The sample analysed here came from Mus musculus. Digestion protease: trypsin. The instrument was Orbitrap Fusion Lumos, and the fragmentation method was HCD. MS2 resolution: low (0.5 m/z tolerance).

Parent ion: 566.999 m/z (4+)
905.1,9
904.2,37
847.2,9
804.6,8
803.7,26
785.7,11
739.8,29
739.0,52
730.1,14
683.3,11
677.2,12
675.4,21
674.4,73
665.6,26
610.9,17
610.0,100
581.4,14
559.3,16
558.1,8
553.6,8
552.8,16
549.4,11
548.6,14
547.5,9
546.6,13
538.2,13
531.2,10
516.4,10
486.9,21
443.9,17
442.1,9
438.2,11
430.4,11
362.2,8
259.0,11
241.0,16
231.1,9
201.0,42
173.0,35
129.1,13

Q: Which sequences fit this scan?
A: AEEEGGSEEEGSDRSPQESKK (secure, 99%)

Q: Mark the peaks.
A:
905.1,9 [unknown]
904.2,37 [y17++]
847.2,9 [y15++]
804.6,8 [unknown]
803.7,26 [y14++ or y7]
785.7,11 [unknown]
739.8,29 [unknown]
739.0,52 [y13++]
730.1,14 [unknown]
683.3,11 [unknown]
677.2,12 [unknown]
675.4,21 [unknown]
674.4,73 [y12++]
665.6,26 [unknown]
610.9,17 [unknown]
610.0,100 [y11++]
581.4,14 [y10++]
559.3,16 [unknown]
558.1,8 [unknown]
553.6,8 [unknown]
552.8,16 [b11++]
549.4,11 [unknown]
548.6,14 [unknown]
547.5,9 [unknown]
546.6,13 [unknown]
538.2,13 [unknown]
531.2,10 [unknown]
516.4,10 [unknown]
486.9,21 [unknown]
443.9,17 [unknown]
442.1,9 [unknown]
438.2,11 [unknown]
430.4,11 [unknown]
362.2,8 [y3]
259.0,11 [unknown]
241.0,16 [unknown]
231.1,9 [unknown]
201.0,42 [b2]
173.0,35 [a2]
129.1,13 [y1-H2O]

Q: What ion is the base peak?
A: Identity of m/z 610.0: y11++ - the last 11 residues (GSDRSPQESKK), charge 2+.

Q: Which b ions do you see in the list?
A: b2 and b11.